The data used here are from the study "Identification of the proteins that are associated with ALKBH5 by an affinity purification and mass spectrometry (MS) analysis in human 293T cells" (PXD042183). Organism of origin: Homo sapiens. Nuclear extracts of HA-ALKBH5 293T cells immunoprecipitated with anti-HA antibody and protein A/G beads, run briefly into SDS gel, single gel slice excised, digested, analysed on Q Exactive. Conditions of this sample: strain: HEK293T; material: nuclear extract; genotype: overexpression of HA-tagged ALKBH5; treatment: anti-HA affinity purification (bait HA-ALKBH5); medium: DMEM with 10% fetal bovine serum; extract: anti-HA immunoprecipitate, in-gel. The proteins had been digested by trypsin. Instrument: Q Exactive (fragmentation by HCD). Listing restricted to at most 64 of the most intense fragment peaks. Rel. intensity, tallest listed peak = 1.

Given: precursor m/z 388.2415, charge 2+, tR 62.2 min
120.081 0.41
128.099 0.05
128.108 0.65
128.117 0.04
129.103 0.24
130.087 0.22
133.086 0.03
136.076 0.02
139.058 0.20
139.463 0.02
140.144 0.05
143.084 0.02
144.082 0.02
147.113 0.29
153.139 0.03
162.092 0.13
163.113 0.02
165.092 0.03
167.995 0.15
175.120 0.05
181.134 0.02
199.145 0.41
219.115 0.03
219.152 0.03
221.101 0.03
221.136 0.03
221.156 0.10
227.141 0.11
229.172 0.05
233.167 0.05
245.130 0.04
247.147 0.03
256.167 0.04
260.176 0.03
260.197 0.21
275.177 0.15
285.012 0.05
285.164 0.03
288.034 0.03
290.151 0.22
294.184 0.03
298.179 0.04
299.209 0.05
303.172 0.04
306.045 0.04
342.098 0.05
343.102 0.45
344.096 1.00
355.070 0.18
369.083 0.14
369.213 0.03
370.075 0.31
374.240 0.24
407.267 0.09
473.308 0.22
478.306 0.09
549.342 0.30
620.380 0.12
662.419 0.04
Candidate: (+42.01)-ALAAFLK
Probability: 0.85
Modifications: acetylation on the N-terminus
Theoretical neutral mass: 774.4640 Da
Error: +5.8 ppm
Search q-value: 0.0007
Protein match: Small ribosomal subunit protein eS19 (RPS19, P39019)
Organism: Homo sapiens
Annotation: 120.08: immonium F | 129.10: y1-H2O | 130.09: y1-NH3 | 147.11: y1 | 199.15: a2 | 227.14: b2 | 256.17: internal-LAA | 260.20: y2 | 275.18: y5²⁺ | 290.15: internal-AAF | 298.18: b3 | 369.21: b4 | 407.27: y3 | 478.31: y4 | 549.34: y5 | 662.42: y6